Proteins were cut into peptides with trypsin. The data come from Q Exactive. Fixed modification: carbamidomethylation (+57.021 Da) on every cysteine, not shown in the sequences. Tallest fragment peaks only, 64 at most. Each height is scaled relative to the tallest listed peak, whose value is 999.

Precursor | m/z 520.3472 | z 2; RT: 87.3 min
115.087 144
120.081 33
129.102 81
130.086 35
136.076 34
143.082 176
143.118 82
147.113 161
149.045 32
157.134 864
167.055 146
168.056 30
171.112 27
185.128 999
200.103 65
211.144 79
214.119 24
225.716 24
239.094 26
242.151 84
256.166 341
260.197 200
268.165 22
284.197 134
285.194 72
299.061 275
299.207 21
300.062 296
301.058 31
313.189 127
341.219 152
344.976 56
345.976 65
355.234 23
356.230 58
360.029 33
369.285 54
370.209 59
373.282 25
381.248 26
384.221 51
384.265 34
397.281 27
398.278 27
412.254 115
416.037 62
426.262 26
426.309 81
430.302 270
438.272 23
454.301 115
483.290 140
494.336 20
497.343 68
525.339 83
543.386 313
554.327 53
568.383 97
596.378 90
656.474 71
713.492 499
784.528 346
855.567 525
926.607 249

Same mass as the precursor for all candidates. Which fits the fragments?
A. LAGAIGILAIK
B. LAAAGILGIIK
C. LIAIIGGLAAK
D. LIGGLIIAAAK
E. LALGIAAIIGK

B - LAAAGILGIIK.

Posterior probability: 99%
Fragment assignments:
mz,ion
115.087,int. AA-CO
129.102,y1-H2O
130.086,y1-NH3
143.082,int. AA
143.118,int. GI-CO
147.113,y1
157.134,a2
171.112,int. GI
185.128,b2
200.103,int. AAG
214.119,int. AAA
242.151,int. AGI
256.166,b3
260.197,y2
284.197,int. GIL
313.189,int. AAGI
341.219,int. GILG
355.234,int. AGIL
356.230,a5
373.282,y3
384.221,b5
397.281,int. ILGI
430.302,y4
543.386,y5
656.474,y6
713.492,y7
784.528,y8
855.567,y9
926.607,y10